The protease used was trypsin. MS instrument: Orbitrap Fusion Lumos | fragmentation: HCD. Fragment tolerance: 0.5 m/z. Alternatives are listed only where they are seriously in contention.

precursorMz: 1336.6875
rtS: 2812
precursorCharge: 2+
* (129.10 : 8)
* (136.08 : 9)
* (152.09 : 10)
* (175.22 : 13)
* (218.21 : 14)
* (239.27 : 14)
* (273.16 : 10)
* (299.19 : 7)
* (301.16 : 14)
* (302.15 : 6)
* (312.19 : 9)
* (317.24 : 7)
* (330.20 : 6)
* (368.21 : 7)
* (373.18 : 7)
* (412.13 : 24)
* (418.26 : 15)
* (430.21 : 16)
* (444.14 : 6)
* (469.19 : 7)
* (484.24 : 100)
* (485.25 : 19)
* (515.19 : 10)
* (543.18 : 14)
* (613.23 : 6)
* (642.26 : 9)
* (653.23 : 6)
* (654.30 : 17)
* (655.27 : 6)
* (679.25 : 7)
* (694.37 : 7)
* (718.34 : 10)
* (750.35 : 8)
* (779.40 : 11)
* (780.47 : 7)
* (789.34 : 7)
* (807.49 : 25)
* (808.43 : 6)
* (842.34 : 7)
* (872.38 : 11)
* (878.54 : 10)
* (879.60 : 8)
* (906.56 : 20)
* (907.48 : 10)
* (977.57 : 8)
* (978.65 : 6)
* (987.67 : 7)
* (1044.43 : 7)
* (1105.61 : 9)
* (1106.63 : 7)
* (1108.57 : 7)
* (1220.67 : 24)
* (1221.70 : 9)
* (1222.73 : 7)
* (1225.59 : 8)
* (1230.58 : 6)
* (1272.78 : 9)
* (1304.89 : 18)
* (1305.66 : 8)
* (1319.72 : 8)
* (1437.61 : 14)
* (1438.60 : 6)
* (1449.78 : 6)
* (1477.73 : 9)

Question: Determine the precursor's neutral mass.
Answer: The expression (m/z − 1.00728) × 2 evaluates to 2671.360 Da.

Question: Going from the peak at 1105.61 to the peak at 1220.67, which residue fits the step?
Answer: Measured gap 115.06 versus residue mass 115.03: a match to aspartate (D).

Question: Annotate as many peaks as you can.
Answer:
| m/z | ion |
|---|---|
| 218.21 | y2 +AK |
| 317.24 | y3 +V |
| 418.26 | y4 +T |
| 679.25 | y6 +C[Carbamidomethyl]T |
| 750.35 | y7 +A |
| 1108.57 | y11 |
| 484.24 | b4 |
| 694.37 | b6 +PI |
| 807.49 | b7 +I |
| 906.56 | b8 +V |
| 977.57 | b9 +A |
| 1105.61 | b10 +Q |
| 1220.67 | b11 +D |
| 1477.73 | b14 +GSL |
| 129.10 | y1-H2O |
| 299.19 | y3-H2O |
| 239.27 | b2-NH3 |
| 789.34 | b7-H2O |
| 779.40 | a7 |
| 878.54 | a8 |
| 1449.78 | a14 |
| 485.25 | b4 isotope |
| 808.43 | b7 isotope |
| 907.48 | b8 isotope |
| 978.65 | b9 isotope |
| 1106.63 | b10 isotope |
| 1221.70 | b11 isotope |

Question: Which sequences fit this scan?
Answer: {"VRIDPIIVAQDGSLSGPGM[Oxidation]AC[Carbamidomethyl]TTVAK": "almost certain, 99%"}

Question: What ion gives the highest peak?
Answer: What appears at m/z 484.24 is b4, namely the first 4 residues (VRID), charge 1+.